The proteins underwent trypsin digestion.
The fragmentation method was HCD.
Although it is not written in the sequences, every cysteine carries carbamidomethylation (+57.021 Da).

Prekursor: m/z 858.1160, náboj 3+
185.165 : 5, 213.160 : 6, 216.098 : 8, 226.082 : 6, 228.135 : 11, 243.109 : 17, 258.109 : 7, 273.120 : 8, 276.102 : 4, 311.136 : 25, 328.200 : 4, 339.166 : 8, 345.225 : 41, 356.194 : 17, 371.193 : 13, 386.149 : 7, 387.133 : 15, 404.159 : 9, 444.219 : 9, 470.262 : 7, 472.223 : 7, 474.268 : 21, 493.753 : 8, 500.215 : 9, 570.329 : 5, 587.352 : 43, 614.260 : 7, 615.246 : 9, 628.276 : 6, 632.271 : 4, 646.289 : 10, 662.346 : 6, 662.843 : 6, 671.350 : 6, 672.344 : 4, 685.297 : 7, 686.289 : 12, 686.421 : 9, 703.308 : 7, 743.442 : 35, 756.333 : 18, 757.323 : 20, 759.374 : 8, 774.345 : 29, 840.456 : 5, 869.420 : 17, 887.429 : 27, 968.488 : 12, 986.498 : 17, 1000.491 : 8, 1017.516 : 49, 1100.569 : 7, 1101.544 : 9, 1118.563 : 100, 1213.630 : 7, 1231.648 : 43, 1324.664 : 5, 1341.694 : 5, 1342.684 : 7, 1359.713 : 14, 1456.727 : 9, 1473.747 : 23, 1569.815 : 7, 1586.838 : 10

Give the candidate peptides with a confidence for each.
QSGMIDAALVLNQLTCNGVLEGIR
Estimated confidence: 99%

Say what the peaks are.
185.165 (int LV-CO), 213.160 (int LV), 216.098 (b2), 228.135 (int LN), 243.109 (int NQ), 258.109 (int DAA), 273.120 (b3), 276.102 (int SGM), 328.200 (y3-NH3), 345.225 (y3), 356.194 (int LNQ), 371.193 (int IDAA), 386.149 (b4-H2O), 387.133 (b4-NH3), 404.159 (b4), 474.268 (y4), 500.215 (b5-NH3), 570.329 (y5-NH3), 587.352 (y5), 614.260 (b6-H2O), 615.246 (b6-NH3), 632.271 (b6), 671.350 (y12-H2O++), 685.297 (b7-H2O), 686.421 (y6), 703.308 (b7), 743.442 (y7), 756.333 (b8-H2O), 757.323 (b8-NH3), 774.345 (b8), 840.456 (y8-NH3), 869.420 (b9-H2O), 887.429 (b9), 968.488 (b10-H2O), 986.498 (b10), 1000.491 (y9-NH3), 1017.516 (y9), 1101.544 (y10-NH3), 1118.563 (y10), 1213.630 (b12), 1231.648 (y11), 1324.664 (b13-NH3), 1341.694 (b13), 1342.684 (y12-NH3), 1359.713 (y12), 1456.727 (y13-NH3), 1473.747 (y13), 1569.815 (y14-NH3), 1586.838 (y14)

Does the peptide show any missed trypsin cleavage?
Missed cleavages: none.

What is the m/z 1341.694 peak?
m/z 1341.694: b13, the first 13 residues (QSGMIDAALVLNQ), charge 1+.